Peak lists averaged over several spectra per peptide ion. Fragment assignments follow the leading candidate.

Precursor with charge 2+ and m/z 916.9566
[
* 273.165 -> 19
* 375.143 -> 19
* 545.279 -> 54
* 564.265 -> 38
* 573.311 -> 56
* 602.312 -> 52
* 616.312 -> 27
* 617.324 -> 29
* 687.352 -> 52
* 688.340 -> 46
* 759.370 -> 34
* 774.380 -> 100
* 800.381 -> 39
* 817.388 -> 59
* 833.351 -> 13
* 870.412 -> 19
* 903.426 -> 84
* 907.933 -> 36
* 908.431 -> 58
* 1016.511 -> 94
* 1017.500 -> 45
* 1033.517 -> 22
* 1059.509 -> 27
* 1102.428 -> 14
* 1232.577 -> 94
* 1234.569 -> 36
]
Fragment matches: y5 at 545.279 | y6 +A at 616.312 | y7 +A at 687.352 | y8 +S at 774.380 | y9 +E at 903.426 | y10 +L at 1016.511 | y12 +SE at 1232.577 | b7 at 688.340 | b8 +E at 817.388 | b10 +LE at 1059.509 | y11-18(2+) at 564.265 | precursor-18(2+) at 907.933 | precursor-17(2+) at 908.431 | internal SSAE at 375.143 | y10 iso1 at 1017.500
Candidate peptides: {"LSSAEISELESAAMAAPR": "probable"}
Molecular formula: C76H129N21O29S | Intensity explained: 71%

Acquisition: The material is from Zea mays. Fragmentation mode: CID.